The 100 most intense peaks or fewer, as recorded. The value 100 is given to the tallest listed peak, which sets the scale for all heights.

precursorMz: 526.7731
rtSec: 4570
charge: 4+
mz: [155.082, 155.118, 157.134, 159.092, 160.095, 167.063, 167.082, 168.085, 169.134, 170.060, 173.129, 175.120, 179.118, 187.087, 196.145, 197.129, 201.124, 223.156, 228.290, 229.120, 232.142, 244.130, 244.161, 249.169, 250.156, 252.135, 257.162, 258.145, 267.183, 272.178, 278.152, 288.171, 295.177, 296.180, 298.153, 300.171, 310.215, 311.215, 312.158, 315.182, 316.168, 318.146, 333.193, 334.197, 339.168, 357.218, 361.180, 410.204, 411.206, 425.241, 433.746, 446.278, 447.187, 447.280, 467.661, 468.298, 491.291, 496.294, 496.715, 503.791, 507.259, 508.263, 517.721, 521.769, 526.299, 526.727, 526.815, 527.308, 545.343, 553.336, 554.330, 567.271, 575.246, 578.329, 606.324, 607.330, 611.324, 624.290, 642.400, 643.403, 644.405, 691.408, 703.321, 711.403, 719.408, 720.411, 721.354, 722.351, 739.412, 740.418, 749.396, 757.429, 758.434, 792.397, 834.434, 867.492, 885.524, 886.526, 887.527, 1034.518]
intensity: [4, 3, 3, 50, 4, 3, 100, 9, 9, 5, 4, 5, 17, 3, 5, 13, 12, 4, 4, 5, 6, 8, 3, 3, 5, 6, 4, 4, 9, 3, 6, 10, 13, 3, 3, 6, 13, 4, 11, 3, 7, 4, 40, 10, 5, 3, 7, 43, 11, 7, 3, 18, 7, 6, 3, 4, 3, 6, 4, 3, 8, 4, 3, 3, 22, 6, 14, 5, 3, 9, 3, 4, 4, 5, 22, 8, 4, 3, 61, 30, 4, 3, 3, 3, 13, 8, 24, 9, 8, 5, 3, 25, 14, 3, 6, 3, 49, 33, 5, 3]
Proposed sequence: VEGDKYQISIHLPGYEQK
Confidence: high
Lower-ranked matches: none
Modifications: none
Chemical formula: C95H146N24O30
Precursor mass error: -0.2 ppm
Share of listed intensity explained: 8%
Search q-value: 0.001
From protein: Heat shock protein 25.4 (100141506, B0ZT34)
Taxon: Bombyx mori
Neutral mass: 2103.063 Da
Ions assigned: 201.124 a2; 229.120 b2; 257.162 y2-H2O; 258.145 a3; 361.180 y6 2+; 567.271 y4; 624.290 y5; 721.354 y6; 722.351 y6 isotope; 834.434 y7

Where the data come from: The sample was obtained from Bombyx mori. Recorded for this sample: material: whole animal; time: pupa, day 3 post-pupation; stage: pupa. The digestion used trypsin. Fragment spectra were generated by HCD and measured on Orbitrap Exploris 480.